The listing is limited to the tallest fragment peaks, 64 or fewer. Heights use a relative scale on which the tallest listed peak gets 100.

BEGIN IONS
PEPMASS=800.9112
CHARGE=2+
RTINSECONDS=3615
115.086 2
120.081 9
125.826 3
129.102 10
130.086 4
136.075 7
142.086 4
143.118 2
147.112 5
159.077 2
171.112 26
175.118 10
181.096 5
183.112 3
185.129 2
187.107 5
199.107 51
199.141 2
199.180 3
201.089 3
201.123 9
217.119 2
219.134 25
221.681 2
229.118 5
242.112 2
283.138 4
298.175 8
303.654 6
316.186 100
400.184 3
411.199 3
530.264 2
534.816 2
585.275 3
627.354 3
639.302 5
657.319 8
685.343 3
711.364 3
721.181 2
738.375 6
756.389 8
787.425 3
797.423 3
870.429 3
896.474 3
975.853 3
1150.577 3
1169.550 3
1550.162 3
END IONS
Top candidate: EAAQK[+58.0055]AVNSATGVPTV
Confidence: 0.40
Close rivals: none close
Observed mass: 1599.808 Da
Peak assignments: 219.134 y2, 316.186 y3, 201.089 b2, 400.184 b4, 657.319 b6, 756.389 b7, 870.429 b8, 201.123 y2-18, 298.175 y3-18, 639.302 b6-18, 738.375 b7-18, 1169.550 b12-17, 585.275 b12-17^2+, 143.118 internal AV-28, 159.077 internal SA, 171.112 internal AV, 181.096 internal PT-18, 199.107 internal PT

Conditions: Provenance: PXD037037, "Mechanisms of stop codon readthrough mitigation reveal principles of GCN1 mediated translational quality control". Species in the dataset: Caenorhabditis elegans and Homo sapiens. Enzymatic digestion was performed using trypsin. The peptide ions were fragmented by HCD; the mass spectrometer was Q Exactive HF.